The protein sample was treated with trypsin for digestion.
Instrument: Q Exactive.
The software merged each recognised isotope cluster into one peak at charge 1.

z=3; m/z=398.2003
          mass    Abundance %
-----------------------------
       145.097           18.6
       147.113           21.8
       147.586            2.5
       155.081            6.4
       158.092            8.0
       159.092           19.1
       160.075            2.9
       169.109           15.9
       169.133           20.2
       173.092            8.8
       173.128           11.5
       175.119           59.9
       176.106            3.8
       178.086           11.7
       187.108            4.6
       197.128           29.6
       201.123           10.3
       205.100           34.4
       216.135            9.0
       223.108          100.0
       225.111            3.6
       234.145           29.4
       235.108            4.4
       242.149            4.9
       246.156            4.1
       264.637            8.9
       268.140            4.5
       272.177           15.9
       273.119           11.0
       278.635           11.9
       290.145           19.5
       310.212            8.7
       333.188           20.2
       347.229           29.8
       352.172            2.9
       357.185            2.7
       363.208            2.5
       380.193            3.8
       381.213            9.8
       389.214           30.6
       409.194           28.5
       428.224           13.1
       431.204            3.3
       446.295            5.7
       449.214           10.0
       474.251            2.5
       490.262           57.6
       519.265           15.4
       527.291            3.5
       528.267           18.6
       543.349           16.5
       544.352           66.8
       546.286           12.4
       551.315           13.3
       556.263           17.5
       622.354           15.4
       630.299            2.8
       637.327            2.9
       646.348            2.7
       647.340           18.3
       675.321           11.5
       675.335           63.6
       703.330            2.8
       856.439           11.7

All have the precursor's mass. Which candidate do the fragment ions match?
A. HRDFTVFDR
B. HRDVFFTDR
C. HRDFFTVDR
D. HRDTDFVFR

Candidate C: HRDFFTVDR.

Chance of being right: 99%
Annotated peaks: 147.586 -> b2^2; 158.092 -> y1-NH3; 175.119 -> y1; 205.100 -> b3^2; 273.119 -> y2-NH3; 278.635 -> b4^2; 290.145 -> y2; 352.172 -> b5^2; 389.214 -> y3; 409.194 -> b3; 490.262 -> y4; 519.265 -> y8-H2O^2; 528.267 -> y8^2; 556.263 -> b4; 637.327 -> y5; 675.335 -> a5; 703.330 -> b5